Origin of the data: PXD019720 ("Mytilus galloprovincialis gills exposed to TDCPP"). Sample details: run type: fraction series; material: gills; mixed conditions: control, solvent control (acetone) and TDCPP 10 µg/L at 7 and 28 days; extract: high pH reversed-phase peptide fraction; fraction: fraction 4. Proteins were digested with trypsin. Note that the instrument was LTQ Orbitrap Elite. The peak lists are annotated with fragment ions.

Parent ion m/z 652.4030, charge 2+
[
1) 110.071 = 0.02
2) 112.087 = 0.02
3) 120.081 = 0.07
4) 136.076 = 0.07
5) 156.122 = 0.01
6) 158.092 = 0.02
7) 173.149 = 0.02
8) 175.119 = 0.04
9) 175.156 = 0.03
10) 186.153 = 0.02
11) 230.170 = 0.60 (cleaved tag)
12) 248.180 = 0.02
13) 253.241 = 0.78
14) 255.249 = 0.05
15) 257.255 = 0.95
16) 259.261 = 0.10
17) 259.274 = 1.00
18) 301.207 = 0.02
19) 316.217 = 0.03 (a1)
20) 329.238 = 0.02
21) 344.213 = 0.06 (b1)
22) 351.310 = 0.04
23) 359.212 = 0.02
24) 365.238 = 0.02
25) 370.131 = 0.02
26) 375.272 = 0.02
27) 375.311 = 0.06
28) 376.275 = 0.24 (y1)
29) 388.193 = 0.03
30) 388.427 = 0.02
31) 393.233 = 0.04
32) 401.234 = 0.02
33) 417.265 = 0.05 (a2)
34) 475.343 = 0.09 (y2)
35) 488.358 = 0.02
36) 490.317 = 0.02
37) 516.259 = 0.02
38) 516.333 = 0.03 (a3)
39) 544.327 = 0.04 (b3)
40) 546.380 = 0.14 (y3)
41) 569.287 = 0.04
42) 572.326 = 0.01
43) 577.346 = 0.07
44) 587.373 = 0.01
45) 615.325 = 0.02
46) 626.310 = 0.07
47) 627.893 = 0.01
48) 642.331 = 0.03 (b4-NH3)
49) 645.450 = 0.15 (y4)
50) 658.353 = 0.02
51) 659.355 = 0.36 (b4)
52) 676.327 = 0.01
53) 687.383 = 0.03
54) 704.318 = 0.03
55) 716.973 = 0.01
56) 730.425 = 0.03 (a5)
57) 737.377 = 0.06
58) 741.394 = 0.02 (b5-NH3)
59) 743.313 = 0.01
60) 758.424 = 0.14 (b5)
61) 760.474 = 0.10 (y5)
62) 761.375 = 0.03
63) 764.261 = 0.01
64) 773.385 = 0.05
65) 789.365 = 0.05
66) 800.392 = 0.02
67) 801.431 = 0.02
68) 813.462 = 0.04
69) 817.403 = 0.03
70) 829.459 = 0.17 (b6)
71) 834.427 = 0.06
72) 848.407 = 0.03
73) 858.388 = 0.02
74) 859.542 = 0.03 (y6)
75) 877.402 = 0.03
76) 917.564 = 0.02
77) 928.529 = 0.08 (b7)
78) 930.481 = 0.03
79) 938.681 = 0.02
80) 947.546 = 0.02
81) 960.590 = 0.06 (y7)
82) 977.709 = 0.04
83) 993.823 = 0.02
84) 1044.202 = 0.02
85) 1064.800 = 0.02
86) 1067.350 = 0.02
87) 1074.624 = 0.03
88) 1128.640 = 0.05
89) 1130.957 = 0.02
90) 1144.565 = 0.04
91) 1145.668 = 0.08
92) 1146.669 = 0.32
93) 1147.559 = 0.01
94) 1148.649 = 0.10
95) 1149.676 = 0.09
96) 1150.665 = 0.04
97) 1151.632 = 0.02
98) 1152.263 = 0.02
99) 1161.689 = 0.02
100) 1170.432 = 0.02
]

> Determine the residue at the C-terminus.
Lysine (K).

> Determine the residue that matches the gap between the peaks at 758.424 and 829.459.
gap=71.035; residue=alanine (A); residue mass=71.037

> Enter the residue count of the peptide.
Its length is 8 residues.

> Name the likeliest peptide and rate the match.
(tmt)-NTVDVAVK(tmt)
Assignment confidence: 0.99